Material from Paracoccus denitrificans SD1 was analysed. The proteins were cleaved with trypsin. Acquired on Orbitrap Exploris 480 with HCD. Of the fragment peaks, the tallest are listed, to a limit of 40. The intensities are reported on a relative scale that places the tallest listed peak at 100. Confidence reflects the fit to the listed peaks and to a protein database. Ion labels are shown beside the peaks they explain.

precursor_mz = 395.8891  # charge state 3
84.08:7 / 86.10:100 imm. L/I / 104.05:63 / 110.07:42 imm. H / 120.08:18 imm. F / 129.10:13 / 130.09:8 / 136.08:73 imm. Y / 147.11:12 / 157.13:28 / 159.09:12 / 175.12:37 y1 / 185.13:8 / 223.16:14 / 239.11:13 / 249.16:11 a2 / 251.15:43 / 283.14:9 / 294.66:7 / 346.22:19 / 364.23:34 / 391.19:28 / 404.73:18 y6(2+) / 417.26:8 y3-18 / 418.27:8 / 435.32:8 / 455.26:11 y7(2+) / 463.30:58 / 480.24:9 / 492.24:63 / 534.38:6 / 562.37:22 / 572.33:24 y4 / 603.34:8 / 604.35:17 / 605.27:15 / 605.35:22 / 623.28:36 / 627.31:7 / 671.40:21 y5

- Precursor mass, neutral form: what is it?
  M = (m/z − 1.00728) × 3 = 1184.645 Da.

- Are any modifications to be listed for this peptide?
  No modifications to list.

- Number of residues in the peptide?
  Number of residues: 9.

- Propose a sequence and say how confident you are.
  LYTHVHLFR
Chance of being right: 95%
Likely co-fragmented peptide: HLLVVMTSER (3+), giving b2 251.15, b3 364.23, y3 391.19, b4 463.30, y4 492.24, b5 562.37, y5 623.28